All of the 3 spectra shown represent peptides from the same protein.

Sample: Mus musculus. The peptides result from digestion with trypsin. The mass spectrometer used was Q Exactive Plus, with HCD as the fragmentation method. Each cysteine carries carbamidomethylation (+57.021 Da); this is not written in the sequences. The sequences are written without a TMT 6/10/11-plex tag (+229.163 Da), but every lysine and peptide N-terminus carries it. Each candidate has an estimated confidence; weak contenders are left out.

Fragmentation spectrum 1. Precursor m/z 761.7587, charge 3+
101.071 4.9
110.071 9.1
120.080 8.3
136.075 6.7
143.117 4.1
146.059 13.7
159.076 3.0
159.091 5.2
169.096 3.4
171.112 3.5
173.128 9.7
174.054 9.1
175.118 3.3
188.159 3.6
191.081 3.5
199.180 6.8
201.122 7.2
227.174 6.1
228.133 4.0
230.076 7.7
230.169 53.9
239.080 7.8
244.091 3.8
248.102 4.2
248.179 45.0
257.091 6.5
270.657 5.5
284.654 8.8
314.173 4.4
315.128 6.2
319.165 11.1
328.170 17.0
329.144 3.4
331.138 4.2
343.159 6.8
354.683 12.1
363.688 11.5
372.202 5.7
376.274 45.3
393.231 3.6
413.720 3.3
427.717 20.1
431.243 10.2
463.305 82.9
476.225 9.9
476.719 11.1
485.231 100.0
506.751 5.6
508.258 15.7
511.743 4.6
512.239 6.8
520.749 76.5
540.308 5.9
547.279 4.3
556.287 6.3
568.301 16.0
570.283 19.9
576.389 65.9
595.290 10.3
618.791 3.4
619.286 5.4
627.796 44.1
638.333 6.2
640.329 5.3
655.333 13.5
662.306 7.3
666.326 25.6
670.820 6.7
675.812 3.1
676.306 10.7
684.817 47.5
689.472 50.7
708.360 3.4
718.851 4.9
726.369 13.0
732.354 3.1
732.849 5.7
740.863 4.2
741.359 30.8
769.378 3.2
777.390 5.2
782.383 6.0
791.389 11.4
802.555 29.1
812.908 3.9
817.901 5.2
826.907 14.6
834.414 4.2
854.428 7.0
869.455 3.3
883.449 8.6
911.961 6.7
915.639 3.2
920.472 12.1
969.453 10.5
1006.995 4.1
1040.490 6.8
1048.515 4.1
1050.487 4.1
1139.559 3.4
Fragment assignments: 376.274 (y1); 463.305 (y2); 576.389 (y3); 689.472 (y4); 802.555 (y5); 915.639 (y6); 431.243 (b2); 568.301 (b3); 284.654 (b3²⁺); 655.333 (b4); 328.170 (b4²⁺); 726.369 (b5); 363.688 (b5²⁺); 854.428 (b6); 427.717 (b6²⁺); 969.453 (b7); 485.231 (b7²⁺); 1040.490 (b8); 520.749 (b8²⁺); 1139.559 (b9); 570.283 (b9²⁺); 627.796 (b10²⁺); 684.817 (b11²⁺); 741.359 (b12²⁺); 319.165 (b4-H2O²⁺); 708.360 (b5-H2O); 354.683 (b5-H2O²⁺); 476.225 (b7-H2O²⁺); 476.719 (b7-NH3²⁺); 511.743 (b8-H2O²⁺); 512.239 (b8-NH3²⁺); 618.791 (b10-H2O²⁺); 619.286 (b10-NH3²⁺); 675.812 (b11-H2O²⁺); 676.306 (b11-NH3²⁺); 732.354 (b12-H2O²⁺); 732.849 (b12-NH3²⁺); 540.308 (a3); 143.117 (int(AV-CO)); 159.076 (int(SA)); 171.112 (int(AV)); 173.128 (int(LS-CO)); 199.180 (int(LL-CO)); 201.122 (int(LS)); 227.174 (int(LL)); 228.133 (int(NL)); 230.076 (int(DN)); 244.091 (int(QD)); 315.128 (int(AQD)); 329.144 (int(VDN)); 343.159 (int(DNL)); 101.071 (Imm-Q); 110.071 (Imm-H); 230.169 (cleaved tag)
Call: SNHSAQDAVDNLLLLSK (prob. 99%)

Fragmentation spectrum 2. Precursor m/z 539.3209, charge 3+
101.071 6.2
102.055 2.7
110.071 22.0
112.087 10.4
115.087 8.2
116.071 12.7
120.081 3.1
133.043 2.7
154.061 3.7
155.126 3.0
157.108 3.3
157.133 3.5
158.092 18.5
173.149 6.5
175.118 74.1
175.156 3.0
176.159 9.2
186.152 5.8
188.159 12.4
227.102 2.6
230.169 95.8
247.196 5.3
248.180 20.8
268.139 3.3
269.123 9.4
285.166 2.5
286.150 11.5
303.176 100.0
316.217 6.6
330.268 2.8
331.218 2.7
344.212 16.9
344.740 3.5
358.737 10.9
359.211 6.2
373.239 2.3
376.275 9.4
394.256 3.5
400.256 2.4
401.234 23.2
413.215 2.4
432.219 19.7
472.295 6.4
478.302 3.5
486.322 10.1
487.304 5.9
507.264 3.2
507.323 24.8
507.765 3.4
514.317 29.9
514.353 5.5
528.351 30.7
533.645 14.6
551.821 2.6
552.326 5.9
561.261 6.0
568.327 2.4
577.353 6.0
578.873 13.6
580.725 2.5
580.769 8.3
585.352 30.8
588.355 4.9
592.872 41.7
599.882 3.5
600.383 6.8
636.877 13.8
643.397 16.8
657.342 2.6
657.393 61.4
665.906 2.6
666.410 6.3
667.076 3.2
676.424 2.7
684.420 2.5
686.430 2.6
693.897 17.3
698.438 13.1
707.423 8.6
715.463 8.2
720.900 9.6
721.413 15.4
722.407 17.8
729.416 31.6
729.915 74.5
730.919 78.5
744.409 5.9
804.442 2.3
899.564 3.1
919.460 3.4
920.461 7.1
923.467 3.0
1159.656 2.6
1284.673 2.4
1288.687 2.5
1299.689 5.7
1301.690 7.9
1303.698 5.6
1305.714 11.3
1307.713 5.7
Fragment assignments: 175.118 (y1); 303.176 (y2); 432.219 (y3); 561.261 (y4); 551.821 (y7²⁺); 636.877 (y9²⁺); 344.212 (b1); 401.234 (b2); 514.317 (b3); 585.352 (b4); 698.438 (b5); 528.351 (b6²⁺); 592.872 (b7²⁺); 657.393 (b8²⁺); 157.108 (y1-H2O); 158.092 (y1-NH3); 285.166 (y2-H2O); 286.150 (y2-NH3); 568.327 (b4-NH3); 316.217 (a1); 373.239 (a2); 486.322 (a3); 533.645 (precursor-NH3³⁺); 487.304 (int(KE)); 744.409 (int(KEEQ)); 101.071 (Imm-Q); 102.055 (Imm-E); 112.087 (Imm-R-NH3); 230.169 (cleaved tag)
Call: NGLALKEEQR (prob. 99%)

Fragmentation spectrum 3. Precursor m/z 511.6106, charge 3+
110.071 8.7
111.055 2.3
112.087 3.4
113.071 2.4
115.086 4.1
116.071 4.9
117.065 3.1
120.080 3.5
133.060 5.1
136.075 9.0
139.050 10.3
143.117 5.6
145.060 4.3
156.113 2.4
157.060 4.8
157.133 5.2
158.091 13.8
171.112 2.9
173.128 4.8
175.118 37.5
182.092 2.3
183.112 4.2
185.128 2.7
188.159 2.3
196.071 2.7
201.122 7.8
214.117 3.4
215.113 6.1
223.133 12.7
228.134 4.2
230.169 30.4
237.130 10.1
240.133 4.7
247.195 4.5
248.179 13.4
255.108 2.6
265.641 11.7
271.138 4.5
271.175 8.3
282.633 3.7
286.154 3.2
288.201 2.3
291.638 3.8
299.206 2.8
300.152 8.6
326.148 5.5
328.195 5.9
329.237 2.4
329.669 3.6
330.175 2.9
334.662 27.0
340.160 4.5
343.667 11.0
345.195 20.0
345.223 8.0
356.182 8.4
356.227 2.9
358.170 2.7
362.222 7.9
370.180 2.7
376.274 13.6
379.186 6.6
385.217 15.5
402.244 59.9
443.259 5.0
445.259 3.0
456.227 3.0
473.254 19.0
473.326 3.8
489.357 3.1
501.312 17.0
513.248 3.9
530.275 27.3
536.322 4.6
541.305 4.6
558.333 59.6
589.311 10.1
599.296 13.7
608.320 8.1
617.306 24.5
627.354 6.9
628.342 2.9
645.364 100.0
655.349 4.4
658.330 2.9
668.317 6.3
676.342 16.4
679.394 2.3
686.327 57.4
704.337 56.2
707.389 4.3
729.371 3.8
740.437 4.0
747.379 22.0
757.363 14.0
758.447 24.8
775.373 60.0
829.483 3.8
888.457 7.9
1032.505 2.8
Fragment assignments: 175.118 (y1); 288.201 (y2); 345.223 (y3); 402.244 (y4); 501.312 (y5); 558.333 (y6); 645.364 (y7); 758.447 (y8); 829.483 (y9); 345.195 (b1); 473.254 (b2); 530.275 (b3); 617.306 (b4); 704.337 (b5); 775.373 (b6); 888.457 (b7); 1032.505 (b9); 158.091 (y1-NH3); 271.175 (y2-NH3); 328.195 (y3-NH3); 385.217 (y4-NH3); 541.305 (y6-NH3); 627.354 (y7-H2O); 628.342 (y7-NH3); 740.437 (y8-H2O); 456.227 (b2-NH3); 513.248 (b3-NH3); 599.296 (b4-H2O); 686.327 (b5-H2O); 757.363 (b6-H2O); 445.259 (a2); 589.311 (a4); 676.342 (a5); 747.379 (a6); 117.065 (int(GS-CO)); 143.117 (int(GI-CO)); 145.060 (int(GS)); 157.133 (int(AL-CO)); 171.112 (int(GI)); 173.128 (int(LS-CO)); 183.112 (int(LS-H2O)); 185.128 (int(AL)); 201.122 (int(LS)); 214.117 (int(GVG)); 228.134 (int(GGI)); 271.138 (int(GVGG)); 112.087 (Imm-R-NH3); 230.169 (cleaved tag)
Call: DQGSSALSGVGGIR (prob. 99%)

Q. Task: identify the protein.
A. DNA-binding protein Ikaros (Ikzf1, Q03267).

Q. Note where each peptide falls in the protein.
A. DQGSSALSGVGGIR (98-111), SNHSAQDAVDNLLLLSK (357-373), NGLALKEEQR (419-428).

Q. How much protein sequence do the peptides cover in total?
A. Coverage 8% (41/517 residues).